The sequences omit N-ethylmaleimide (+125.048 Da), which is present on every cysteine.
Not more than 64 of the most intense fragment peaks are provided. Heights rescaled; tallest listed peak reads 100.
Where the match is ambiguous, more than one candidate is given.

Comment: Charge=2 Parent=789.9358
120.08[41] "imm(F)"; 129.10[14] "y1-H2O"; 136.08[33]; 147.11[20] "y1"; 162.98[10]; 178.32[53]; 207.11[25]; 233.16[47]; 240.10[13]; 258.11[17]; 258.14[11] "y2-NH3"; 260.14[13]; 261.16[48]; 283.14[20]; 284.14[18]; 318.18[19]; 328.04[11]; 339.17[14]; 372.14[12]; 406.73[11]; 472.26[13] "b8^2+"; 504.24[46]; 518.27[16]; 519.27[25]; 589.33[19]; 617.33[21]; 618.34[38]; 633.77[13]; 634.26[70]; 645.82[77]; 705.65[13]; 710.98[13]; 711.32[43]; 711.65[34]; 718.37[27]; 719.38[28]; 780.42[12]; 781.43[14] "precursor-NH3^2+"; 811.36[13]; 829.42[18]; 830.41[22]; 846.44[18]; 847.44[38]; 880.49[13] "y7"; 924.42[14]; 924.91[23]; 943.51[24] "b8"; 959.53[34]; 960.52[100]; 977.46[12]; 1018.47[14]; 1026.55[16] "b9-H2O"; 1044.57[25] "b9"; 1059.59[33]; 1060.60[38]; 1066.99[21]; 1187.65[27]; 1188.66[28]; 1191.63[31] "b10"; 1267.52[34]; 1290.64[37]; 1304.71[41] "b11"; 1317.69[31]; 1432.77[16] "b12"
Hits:
1. RDSQIVLMTFLQK | 95%
Mods: none | Chemical formula: C70H119N19O20S | Calculated mass: 1577.8599 Da | Error: -1.8 ppm | Bond coverage: 6 of 12 | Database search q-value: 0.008 | Measured neutral mass: 1577.857 Da
Probably co-isolated: LFEQVIQTIGEGNK, charge 2, m/z 788.42; its peaks: y2 261.16, y3 318.18, y5 504.24, b4 518.27, y6 617.33, y8 846.44, b8 959.53

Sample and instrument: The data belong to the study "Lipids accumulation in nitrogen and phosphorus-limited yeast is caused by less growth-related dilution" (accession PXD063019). Organisms in this study: Yarrowia lipolytica and Rhodotorula toruloides. Digest: trypsin. Ions fragmented via HCD.